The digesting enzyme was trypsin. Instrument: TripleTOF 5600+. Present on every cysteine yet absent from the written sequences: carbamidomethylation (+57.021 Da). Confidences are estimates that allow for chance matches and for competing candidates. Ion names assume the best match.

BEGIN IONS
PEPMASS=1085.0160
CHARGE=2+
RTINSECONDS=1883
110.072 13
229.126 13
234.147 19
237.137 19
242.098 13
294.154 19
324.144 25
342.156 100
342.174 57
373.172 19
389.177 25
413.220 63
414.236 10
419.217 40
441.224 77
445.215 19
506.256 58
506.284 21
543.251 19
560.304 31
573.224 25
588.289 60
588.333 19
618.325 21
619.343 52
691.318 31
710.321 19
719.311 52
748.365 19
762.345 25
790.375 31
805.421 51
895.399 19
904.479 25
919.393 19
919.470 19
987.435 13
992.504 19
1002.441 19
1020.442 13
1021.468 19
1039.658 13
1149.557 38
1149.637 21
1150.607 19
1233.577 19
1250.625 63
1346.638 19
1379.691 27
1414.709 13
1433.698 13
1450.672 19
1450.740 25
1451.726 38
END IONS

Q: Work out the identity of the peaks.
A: 342.156: b3, 441.224: b4, 1250.625: y13, 588.289: b5, 506.256: y5, 619.343: y6, 419.217: y4, 1149.557: y12, 790.375: b7, 1379.691: y14, 324.144: b3-18, 904.479: y9, 1233.577: y13-17, 234.147: y2, 237.137: HV internal, 294.154: GHV internal, 373.172: SVGE internal, 895.399: b18-18(2+), 1002.441: b9-18, 1346.638: b13-18, 110.072: imm. H, 1020.442: b9, 1433.698: y15-17

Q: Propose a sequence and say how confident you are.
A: {"FGHVFMAETGTSVGEISGQSK": "99%"}

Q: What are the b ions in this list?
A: b3, b4, b5, b7 and b9.